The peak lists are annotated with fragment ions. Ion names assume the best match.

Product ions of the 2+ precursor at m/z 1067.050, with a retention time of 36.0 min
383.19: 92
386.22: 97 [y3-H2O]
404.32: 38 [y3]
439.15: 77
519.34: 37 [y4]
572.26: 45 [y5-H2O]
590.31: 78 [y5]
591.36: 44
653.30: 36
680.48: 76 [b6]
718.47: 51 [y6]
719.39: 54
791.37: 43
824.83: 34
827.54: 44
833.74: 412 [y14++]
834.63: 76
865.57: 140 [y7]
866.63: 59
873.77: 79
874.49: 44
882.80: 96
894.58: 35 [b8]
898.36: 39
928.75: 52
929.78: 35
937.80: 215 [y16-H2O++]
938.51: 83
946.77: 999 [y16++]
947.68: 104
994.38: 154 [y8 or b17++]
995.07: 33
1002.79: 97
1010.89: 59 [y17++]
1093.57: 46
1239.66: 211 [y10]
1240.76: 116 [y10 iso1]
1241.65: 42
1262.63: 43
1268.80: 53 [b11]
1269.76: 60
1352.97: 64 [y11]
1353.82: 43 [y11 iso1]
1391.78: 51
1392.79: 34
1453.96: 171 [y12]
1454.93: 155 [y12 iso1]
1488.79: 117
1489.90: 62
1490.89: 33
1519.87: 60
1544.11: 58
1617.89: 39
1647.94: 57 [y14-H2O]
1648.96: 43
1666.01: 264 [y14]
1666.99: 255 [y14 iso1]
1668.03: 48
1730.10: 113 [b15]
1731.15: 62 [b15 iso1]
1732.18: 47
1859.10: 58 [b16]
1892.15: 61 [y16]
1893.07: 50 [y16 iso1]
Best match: LKPEPDTLC(+71.04)AEFKADEKK
Match confidence: 70%
Observed mass: 2132.085 Da

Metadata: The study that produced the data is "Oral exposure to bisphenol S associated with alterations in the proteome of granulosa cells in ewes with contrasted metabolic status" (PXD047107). The sample under study is from Ovis aries. Sample conditions: strain: Ile-de-France; material: granulosa cells from preovulatory follicles; fraction: gel band 1. The peptides result from digestion with trypsin. The peptides were measured on LTQ Orbitrap Velos. Fragment tolerance: 0.5 m/z.